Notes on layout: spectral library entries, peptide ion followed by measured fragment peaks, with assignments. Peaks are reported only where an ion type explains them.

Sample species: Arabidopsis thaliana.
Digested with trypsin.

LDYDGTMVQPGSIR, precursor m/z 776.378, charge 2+
175.118 9.5% y(1) | 201.123 9.1% a(2) | 229.117 17.0% b(2) | 233.094 5.5% TM internal | 242.113 1.3% PGS internal | 251.102 9.9% DY-CO internal | 274.102 1.5% DGT internal | 279.098 10.8% DY internal | 288.202 2.0% y(2) | 394.123 5.9% DYD internal
432.255 3.1% y(4) | 507.209 2.9% b(4) | 512.281 9.7% y(5)-NH3 | 529.308 100.0% y(5) | 639.358 3.9% y(6)-H2O | 640.342 11.9% y(6)-NH3 | 657.369 58.4% y(6) | 756.433 55.0% y(7) | 796.313 2.5% b(7) | 887.477 65.8% y(8)
988.523 20.5% y(9) | 1027.537 3.7% y(10)-H2O | 1045.543 59.5% y(10) | 1142.549 9.9% y(11)-H2O | 1160.570 47.2% y(11) | 1323.625 13.3% y(12) | 1438.655 6.3% y(13)
ID confidence: secure, 99%

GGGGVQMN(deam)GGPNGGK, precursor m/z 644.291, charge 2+
147.112 7.9% y(1) | 172.070 2.7% b(3) | 186.123 2.5% y(2)-H2O | 201.098 10.6% a(4) | 204.135 2.3% y(2) | 229.093 37.8% b(4) | 243.146 2.6% y(3)-H2O | 261.155 12.3% y(3) | 269.125 3.6% GPN internal | 285.156 2.4% GVQ internal
300.166 74.8% a(5) | 326.147 3.0% GGPN internal | 328.161 21.1% b(5) | 428.225 3.0% a(6) | 455.223 5.3% y(5)-NH3 | 456.219 2.2% b(6) | 529.277 15.1% y(6) | 569.262 4.4% y(7)-NH3 | 586.294 47.2% y(7) | 684.292 9.9% y(8)-NH3
701.320 100.0% y(8) | 832.359 91.1% y(9) | 943.395 64.4% y(10)-NH3 | 960.417 44.7% y(10)
ID confidence: secure, 99%